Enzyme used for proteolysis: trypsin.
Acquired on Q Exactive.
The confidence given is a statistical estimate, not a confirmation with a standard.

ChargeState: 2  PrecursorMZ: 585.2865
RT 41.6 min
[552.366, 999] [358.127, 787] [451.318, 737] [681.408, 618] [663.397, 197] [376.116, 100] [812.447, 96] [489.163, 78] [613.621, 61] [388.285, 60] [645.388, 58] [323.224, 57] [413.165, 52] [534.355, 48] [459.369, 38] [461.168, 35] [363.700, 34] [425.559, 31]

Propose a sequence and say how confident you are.
(ac)-AEDMETK(tmtpro) (confidence 0.99)

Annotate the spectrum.
358.127: b3+; 376.116: internal EDM; 451.318: y1+; 461.168: a4+; 489.163: b4+; 534.355: y2-H2O+; 552.366: y2+; 663.397: y3-H2O+; 681.408: y3+; 812.447: y4+

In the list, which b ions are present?
b3 and b4.

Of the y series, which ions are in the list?
y1, y2, y3 and y4.

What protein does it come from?
Cytochrome c oxidase subunit 6B1 (COX6B1, P14854), residues 2 to 8.